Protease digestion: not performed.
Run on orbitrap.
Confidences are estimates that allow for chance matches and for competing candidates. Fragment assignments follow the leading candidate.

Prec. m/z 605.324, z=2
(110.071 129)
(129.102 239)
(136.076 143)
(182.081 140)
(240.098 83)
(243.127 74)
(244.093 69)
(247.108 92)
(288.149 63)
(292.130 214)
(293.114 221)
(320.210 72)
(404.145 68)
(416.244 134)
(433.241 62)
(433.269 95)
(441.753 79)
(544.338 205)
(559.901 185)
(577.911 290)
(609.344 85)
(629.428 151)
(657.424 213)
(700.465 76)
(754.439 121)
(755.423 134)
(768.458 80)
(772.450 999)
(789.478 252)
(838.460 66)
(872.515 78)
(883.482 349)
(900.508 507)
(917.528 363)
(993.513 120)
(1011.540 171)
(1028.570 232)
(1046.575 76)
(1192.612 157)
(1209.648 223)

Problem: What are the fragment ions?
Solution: 772.450 b6+, 900.508 b7+, 883.482 b7-NH3+, 1028.570 b8+, 1209.648 precursor+, 293.114 y2-NH3+, 292.130 y2-H2O+, 657.424 b5+, 544.338 b4+, 1011.540 b8-NH3+, 629.428 a5+, 136.076 imm. Y, 182.081 y1+, 416.244 b3+, 755.423 b6-NH3+, 754.439 b6-H2O+, 441.753 b7-H2O++, 872.515 a7+, 320.210 b5-H2O++, 244.093 DQ internal, 288.149 b2+

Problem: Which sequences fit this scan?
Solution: RMKKLDQQY (0.99)

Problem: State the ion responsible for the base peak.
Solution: That peak, m/z 772.450, is b6+: the first 6 residues (RMKKLD), charge 1+.

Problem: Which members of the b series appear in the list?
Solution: b2, b3, b4, b5, b6, b7 and b8.

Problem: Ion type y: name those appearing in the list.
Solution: y1.

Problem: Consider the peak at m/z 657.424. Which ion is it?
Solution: m/z 657.424, ion b5+, the first 5 residues (RMKKL), charge 1+.